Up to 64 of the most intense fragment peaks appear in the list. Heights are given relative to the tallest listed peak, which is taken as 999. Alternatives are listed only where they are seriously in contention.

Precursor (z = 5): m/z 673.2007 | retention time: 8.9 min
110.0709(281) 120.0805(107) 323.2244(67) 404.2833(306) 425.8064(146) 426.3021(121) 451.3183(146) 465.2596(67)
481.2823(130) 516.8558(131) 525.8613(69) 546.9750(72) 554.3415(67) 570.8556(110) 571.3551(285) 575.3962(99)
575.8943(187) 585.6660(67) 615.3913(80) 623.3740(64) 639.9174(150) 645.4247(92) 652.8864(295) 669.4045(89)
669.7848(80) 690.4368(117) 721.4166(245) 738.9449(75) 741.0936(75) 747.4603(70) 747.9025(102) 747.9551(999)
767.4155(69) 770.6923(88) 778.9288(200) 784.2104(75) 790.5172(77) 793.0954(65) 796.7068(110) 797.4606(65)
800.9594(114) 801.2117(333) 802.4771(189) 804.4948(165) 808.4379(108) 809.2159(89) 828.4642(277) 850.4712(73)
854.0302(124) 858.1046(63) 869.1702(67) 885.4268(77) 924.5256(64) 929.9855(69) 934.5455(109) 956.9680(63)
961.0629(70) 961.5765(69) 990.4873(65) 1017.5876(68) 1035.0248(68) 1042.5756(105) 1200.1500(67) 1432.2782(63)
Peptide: [TMTpro]-K[TMTpro]LISVETDIVVDHYK[TMTpro]EEK[TMTpro]
Match confidence: firm, 99%
Other possibilities: none found
PTMs: a TMTpro tag on the N-terminus, a TMTpro tag on K1, a TMTpro tag on K15 and a TMTpro tag on K18
Calculated mass: 3360.9651 Da
Explained intensity: 53%
Cleavages seen: 14 of 17
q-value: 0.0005
Source protein: Heat shock protein 75 kDa, mitochondrial (TRAP1, Q12931)
Protein positions: 546-563
Taxon: Homo sapiens
Neutral mass: 3360.967 Da
Order not fixed by the main ion series: K1-L2, K15-E17
Fragment ions: 110.0709 is H immonium | 425.8064 is b2^2 | 451.3183 is y1 | 481.2823 is y6^3 | 516.8558 is b4-H2O^2 | 525.8613 is b4^2 | 571.3551 is y4^2 | 575.3962 is b5^2 | 585.6660 is y9^3 | 639.9174 is b6^2 | 652.8864 is y5^2 | 690.4368 is b7^2 | 721.4166 is y6^2 | 738.9449 is b8-H2O^2 | 741.0936 is b14^3 | 747.9551 is b8^2 | 778.9288 is y7^2 | 804.4948 is b9^2 | 828.4642 is y8^2 | 854.0302 is b10^2 | 934.5455 is y10^2 | 1042.5756 is y12^2 | 1200.1500 is y15^2

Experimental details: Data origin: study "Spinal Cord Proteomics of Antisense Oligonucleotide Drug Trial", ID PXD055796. The material is from Homo sapiens. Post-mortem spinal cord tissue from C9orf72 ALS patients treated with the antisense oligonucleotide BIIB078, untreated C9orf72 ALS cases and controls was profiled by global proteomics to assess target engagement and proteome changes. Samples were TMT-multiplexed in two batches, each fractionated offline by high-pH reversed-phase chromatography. Experimental condition: run type: fraction series; material: spinal cord tissue; extract: high-pH reversed-phase peptide fraction; fraction: 06. Cleaved with trypsin. The measurements used Orbitrap Astral as the mass spectrometer and HCD for fragmentation.